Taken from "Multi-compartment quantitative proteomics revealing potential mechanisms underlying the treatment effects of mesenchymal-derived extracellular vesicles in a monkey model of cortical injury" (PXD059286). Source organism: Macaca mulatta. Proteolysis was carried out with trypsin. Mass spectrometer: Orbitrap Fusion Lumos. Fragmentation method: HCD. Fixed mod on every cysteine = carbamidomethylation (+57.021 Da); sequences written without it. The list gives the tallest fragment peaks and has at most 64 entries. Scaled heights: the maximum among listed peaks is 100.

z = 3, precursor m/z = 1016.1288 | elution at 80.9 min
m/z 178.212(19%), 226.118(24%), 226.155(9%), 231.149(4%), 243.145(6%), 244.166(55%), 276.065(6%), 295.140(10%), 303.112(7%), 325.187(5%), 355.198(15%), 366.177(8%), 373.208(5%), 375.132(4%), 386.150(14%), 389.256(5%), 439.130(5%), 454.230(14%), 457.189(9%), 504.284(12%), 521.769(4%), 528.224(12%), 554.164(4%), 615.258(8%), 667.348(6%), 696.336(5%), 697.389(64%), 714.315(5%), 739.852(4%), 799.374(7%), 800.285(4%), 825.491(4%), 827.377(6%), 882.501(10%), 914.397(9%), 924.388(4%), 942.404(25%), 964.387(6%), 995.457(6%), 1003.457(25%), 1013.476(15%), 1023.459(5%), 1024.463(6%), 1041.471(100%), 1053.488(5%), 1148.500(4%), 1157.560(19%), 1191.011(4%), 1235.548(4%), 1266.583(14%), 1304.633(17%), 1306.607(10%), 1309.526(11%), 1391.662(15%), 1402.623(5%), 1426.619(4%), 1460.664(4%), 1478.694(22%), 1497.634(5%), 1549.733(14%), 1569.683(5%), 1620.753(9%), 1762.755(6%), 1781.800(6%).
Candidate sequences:
1) KLFDYCDVPQCAASSFDCGKPQVEPK, near certain, 99%
Mods: only the fixed ones
Molecular formula: C132H200N34O43S3
Calculated mass: 3045.3671 Da
Intensity explained: 77%
Cleavages seen: 19 of 25
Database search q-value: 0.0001
Ions assigned:
  244.17 y2
  373.21 y3
  697.39 y6
  825.49 y7
  882.50 y8
  521.77 y9(2+)
  1157.56 y10
  1304.63 y11
  1391.66 y12
  696.34 y12(2+)
  1478.69 y13
  739.85 y13(2+)
  1549.73 y14
  1003.46 y18(2+)
  389.26 b3
  504.28 b4
  667.35 b5
  827.38 b6
  942.40 b7
  1041.47 b8
  1266.58 b10
  1426.62 b11
  226.16 y2-H2O
  355.20 y3-H2O
  924.39 b7-H2O
  1023.46 b8-H2O
  1013.48 a8
  226.12 int. PQ
  276.07 int. CD
  303.11 int. CAA
  325.19 int. VPQ
  375.13 int. CDV
  386.15 int. PQC
  439.13 int. DYC
  454.23 int. PQVE
  457.19 int. PQCA
  528.22 int. PQCAA
  615.26 int. PQCAAS